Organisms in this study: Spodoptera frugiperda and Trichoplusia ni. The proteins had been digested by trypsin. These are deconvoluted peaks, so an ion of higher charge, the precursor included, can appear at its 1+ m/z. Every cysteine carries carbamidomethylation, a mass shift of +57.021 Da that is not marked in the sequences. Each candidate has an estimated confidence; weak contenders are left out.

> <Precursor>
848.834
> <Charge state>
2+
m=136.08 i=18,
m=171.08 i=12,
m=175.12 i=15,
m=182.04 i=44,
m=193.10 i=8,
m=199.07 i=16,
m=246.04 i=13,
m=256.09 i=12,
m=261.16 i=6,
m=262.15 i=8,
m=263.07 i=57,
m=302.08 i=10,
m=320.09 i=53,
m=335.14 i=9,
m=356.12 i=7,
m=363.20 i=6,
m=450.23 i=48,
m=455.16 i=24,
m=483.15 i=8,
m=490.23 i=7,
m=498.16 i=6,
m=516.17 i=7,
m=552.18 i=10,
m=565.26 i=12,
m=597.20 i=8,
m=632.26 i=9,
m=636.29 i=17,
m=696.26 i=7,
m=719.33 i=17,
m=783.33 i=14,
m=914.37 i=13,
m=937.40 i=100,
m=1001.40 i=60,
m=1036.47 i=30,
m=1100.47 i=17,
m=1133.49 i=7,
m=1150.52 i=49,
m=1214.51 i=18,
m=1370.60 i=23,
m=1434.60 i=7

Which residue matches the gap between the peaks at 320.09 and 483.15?
The peaks are 163.06 apart, matching tyrosine (Y) with residue mass 163.06.

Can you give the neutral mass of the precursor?
1695.653 Da, which is the difference m/z − 1.00728 multiplied by 2.

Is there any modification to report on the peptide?
Yes. Reportable: oxidation on M2 and oxidation on M9.

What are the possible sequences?
1) DM[Oxidation]GYNVSMM[Oxidation]ADSTSR	0.95

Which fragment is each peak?
136.08 is Imm-Y; 175.12 is y1; 199.07 is b2-CH4SO; 256.09 is b3-CH4SO; 262.15 is y2; 263.07 is b2; 302.08 is b3-H2O; 320.09 is b3; 335.14 is int(GYN); 363.20 is y3; 450.23 is y4; 455.16 is a4; 483.15 is b4; 565.26 is y5; 597.20 is b5; 632.26 is b6-CH4SO; 636.29 is y6; 696.26 is b6; 719.33 is y7-CH4SO; 783.33 is y7; 914.37 is y8; 937.40 is y9-CH4SO; 1001.40 is y9; 1036.47 is y10-CH4SO; 1100.47 is y10; 1150.52 is y11-CH4SO; 1214.51 is y11; 1370.60 is y13-CH4SO; 1434.60 is y13

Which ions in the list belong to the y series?
y1, y2, y3, y4, y5, y6, y7, y8, y9, y10, y11 and y13.

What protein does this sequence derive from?
H(+)-transporting two-sector ATPase (LOC118267501, A0A9R0D243, Spodoptera frugiperda), residues 338 to 352; the same sequence is also encoded elsewhere (other genes: 1).

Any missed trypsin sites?
Missed cleavages: none.

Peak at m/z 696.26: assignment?
That's b6 at m/z 696.26, in other words the first 6 residues (DMGYNV), charge 1+.